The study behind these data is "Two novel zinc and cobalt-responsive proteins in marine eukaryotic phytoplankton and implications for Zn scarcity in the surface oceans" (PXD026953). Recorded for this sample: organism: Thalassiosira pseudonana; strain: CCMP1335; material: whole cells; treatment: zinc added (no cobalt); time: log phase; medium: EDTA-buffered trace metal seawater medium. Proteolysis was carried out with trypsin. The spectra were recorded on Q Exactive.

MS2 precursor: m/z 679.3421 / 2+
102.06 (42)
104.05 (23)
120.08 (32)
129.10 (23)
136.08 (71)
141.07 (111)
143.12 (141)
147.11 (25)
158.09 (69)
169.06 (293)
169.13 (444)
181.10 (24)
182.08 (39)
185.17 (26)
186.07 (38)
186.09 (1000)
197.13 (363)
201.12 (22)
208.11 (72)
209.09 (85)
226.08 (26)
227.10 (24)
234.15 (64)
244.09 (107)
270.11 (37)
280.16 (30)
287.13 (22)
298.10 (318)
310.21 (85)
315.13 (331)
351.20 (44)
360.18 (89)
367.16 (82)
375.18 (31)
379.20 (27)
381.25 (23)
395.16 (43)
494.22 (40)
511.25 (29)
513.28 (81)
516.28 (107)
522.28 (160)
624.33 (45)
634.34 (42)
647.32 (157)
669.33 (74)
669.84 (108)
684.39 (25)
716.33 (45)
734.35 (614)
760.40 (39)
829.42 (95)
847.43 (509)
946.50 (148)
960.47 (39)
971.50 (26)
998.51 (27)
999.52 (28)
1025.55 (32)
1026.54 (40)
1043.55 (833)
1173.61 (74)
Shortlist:
#1 ANEPVLSMRP(ox)ID (confidence 0.80)
#2 ANEPVLSM(ox)RPID (confidence 0.20)
The doubt is over which residue is modified.
Matched peaks (best match): imm. E at 102.06; imm. M at 104.05; a2 at 158.09; b2-NH3 at 169.06; internal PV-CO at 169.13; b2 at 186.09; internal PV at 197.13; internal LS at 201.12; internal EP-H2O at 209.09; internal NE-H2O at 226.08; internal EP at 227.10; internal NE at 244.09; a3 at 287.13; b3-NH3 at 298.10; internal PVL at 310.21; b3 at 315.13; y3 at 360.18; internal SMR at 375.18; b4-NH3 at 395.16; b5-NH3 at 494.22; b5 at 511.25; y9-H2O²⁺ at 513.28; y4 at 516.28; y9²⁺ at 522.28; b6 at 624.33; y5 at 647.32; internal PVLSMR at 684.39; y6-H2O at 716.33; y6 at 734.35; y7-H2O at 829.42; y7 at 847.43; y8 at 946.50; b9 at 998.51; b9 M+1 at 999.52; y9-H2O at 1025.55; y9-NH3 at 1026.54; y9 at 1043.55